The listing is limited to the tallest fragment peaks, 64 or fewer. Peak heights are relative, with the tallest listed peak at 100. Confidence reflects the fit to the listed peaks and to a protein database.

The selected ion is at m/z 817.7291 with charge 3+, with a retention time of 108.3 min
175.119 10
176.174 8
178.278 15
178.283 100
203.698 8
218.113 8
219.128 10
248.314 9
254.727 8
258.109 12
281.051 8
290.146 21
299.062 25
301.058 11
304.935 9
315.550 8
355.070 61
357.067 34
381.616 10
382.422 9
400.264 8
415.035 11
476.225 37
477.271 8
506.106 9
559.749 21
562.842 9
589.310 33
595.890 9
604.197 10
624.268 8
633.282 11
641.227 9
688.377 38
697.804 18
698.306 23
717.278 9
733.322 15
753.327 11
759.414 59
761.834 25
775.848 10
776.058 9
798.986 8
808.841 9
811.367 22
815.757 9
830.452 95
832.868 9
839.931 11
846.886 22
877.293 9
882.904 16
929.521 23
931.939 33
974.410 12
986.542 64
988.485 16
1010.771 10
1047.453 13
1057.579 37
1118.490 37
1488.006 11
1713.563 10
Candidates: {"FDGHSFVEQAFEAGVAAVLWDR": "firm, 99%"}
Molecular formula: C113H159N29O33 | Monoisotopic mass: 2450.1655 Da | Precursor error: -0.0 ppm | Matched intensity: 55% | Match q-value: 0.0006 | From protein: UDP-N-acetylmuramoyl-tripeptide--D-alanyl-D-alanine ligase (murF, P96613) | Location: 51-72
Interpreted peaks:
y_7	830.452
y_9	986.542
y_6	759.414
y_5	688.377
y_10	1057.579
b_10	1118.490
y_3	476.225
b_18²⁺	931.939
y_4	589.310
b_14²⁺	761.834
b_12²⁺+i	698.306
y_8	929.521
b_16²⁺	846.886
b_15²⁺	811.367
b_10²⁺	559.749
y_2	290.146
b_12²⁺	697.804
b_19²⁺	988.485
b_13²⁺	733.322
b_9	1047.453
internal EQ	258.109
b_11²⁺	633.282
b_14-NH3²⁺	753.327
y_1	175.119

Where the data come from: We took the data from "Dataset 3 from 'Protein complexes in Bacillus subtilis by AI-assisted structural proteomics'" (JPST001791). Sample from Bacillus subtilis subsp. subtilis str. 168. The sample: strain: 168; material: cells, soluble proteome; treatment: in-cell crosslinking with DSSO; extract: crosslinked peptides enriched by cation exchange and size exclusion chromatography. Proteolytic enzyme: trypsin. Source instrument: Orbitrap Fusion Lumos.